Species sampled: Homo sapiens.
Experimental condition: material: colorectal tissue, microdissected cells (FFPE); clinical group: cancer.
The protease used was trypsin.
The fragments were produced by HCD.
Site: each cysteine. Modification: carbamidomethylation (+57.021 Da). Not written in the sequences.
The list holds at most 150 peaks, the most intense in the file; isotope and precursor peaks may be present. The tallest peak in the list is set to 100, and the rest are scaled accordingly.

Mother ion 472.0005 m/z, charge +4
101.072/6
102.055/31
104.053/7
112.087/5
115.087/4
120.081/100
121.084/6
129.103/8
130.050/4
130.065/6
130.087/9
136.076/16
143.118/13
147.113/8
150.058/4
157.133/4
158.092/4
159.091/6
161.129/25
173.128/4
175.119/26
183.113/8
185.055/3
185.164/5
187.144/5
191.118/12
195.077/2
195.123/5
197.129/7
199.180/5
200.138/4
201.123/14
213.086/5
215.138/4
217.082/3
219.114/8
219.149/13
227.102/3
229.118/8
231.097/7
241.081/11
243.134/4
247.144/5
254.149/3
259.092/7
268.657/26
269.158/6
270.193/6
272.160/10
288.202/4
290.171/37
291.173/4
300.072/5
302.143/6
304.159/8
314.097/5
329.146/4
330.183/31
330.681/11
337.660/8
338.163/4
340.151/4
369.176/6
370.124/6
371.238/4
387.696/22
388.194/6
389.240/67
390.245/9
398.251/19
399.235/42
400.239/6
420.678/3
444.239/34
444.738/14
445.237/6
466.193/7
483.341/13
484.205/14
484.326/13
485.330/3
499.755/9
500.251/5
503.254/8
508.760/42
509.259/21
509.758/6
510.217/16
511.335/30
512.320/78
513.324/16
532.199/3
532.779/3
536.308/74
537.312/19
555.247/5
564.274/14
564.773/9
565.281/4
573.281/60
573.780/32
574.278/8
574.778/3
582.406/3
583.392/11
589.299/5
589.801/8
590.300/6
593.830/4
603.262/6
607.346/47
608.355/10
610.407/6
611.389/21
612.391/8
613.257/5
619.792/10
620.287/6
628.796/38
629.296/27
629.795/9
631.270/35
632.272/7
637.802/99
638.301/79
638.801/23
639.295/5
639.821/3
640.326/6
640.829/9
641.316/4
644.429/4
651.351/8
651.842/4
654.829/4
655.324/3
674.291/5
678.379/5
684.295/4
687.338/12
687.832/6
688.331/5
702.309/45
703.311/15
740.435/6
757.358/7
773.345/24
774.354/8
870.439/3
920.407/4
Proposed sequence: RIQ[Deamidated]LVEEELDRAQER - 0.99
PTMs: deamidation on Q3; Formula: C78H133N25O29; Calculated monoisotopic mass: 1883.9701 Da; Share of listed intensity explained: 46%; Bonds covered: 12 of 14; Measured neutral mass: 1883.973 Da; Stretches of unproven order: R1-I2, A12-Q13
Peak annotations: 101.072 is immonium Q | 102.055 is immonium E | 112.087 is immonium R-NH3 | 158.092 is y1-NH3+ | 175.119 is y1+ | 191.118 is b3-H2O++ | 270.193 is b2+ | 304.159 is y2+ | 329.146 is AQE internal | 330.183 is y5++ | 330.681 is y5++ isotope | 371.238 is a3+ | 387.696 is y6++ | 388.194 is y6++ isotope | 399.235 is b3+ | 400.239 is b3+ isotope | 444.239 is y7++ | 444.738 is y7++ isotope | 445.237 is y7++ 2nd isotope | 484.326 is a4+ | 485.330 is a4+ isotope | 500.251 is y8-NH3++ | 503.254 is y4+ | 508.760 is y8++ | 509.259 is y8++ isotope | 509.758 is y8++ 2nd isotope | 512.320 is b4+ | 513.324 is b4+ isotope | 564.274 is y9-H2O++ | 564.773 is y9-H2O++ isotope | 573.281 is y9++ | 573.780 is y9++ isotope | 574.278 is y9++ 2nd isotope | 574.778 is y9++ 3rd isotope | 583.392 is a5+ | 611.389 is b5+ | 612.391 is b5+ isotope | 628.796 is y10-H2O++ | 629.296 is y10-H2O++ isotope | 629.795 is y10-H2O++ 2nd isotope | 637.802 is y10++ | 638.301 is y10++ isotope | 638.801 is y10++ 2nd isotope | 687.338 is y11++ | 740.435 is b6+ | 757.358 is y6-NH3+ | 870.439 is y7-NH3+